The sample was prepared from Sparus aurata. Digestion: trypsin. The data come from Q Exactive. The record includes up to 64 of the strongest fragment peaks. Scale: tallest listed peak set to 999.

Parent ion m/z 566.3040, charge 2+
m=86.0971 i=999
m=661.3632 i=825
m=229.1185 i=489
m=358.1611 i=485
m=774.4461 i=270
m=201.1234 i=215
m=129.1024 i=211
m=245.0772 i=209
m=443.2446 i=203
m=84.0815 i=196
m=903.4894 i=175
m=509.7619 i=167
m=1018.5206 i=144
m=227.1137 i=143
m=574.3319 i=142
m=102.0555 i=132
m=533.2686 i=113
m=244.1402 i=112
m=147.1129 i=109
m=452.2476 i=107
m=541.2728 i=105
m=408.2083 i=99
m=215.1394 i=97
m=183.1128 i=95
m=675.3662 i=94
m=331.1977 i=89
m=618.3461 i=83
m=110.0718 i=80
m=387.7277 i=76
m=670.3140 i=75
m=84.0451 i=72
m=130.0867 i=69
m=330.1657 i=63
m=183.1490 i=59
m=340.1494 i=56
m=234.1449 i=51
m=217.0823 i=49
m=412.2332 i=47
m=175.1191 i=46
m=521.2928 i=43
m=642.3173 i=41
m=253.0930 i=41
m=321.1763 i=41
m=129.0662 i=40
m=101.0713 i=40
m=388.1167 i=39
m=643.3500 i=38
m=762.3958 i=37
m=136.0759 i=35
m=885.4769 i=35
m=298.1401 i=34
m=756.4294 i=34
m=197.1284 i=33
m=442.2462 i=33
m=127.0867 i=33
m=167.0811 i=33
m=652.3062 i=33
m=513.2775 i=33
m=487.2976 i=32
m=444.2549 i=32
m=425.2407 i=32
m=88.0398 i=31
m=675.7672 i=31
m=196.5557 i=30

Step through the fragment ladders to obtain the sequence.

Charge 2+ and m/z 566.3040 put the neutral mass of the precursor at 1130.593 Da.

y ladder, read from the C-terminal end, beginning with water plus a proton (19.018):
y1 147.1129: +128.0951 = K
y2 234.1449: +87.0320 = S
y3 331.1977: +97.0528 = P
y4 487.2976: +156.0999 = R
y5 574.3319: +87.0343 = S
y6 661.3632: +87.0313 = S
y7 774.4461: +113.0829 = L/I
y8 903.4894: +129.0433 = E
y9 1018.5206: +115.0312 = D
Delta (MH+ - last y): 113.08 = L/I

The b ladder begins at 1.007 (a proton) and is read from the N-terminus:
b2 229.1185: +228.1112 = a gap that fits D + L/I, or E + V, or M + P (order open)
b3 358.1611: +129.0426 = E

Spectrum assigned to IDEISSRPSK (calc. 1130.593 Da). The ladders do not distinguish L from I.

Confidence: 0.99
Peak labels:
ion	m/z
y(1)	147.1129
y(2)	234.1449
y(3)	331.1977
y(4)	487.2976
y(5)	574.3319
y(6)	661.3632
y(7)	774.4461
y(7) 2+	387.7277
y(8)	903.4894
y(8) 2+	452.2476
y(9)	1018.5206
y(9) 2+	509.7619
b(2)	229.1185
b(3)	358.1611
y(1)-H2O	129.1024
y(1)-NH3	130.0867
y(6)-H2O	643.3500
y(7)-H2O	756.4294
y(8)-H2O	885.4769
y(8)-H2O 2+	443.2446
b(3)-H2O	340.1494
a(2)	201.1234
a(3)	330.1657
int(DE-CO)	217.0823
int(SR)	244.1402
int(DE)	245.0772
int(ISSR)	444.2549
immonium E-H2O	84.0451
immonium K-NH3	84.0815
immonium L/I	86.0971
immonium D	88.0398
immonium E	102.0555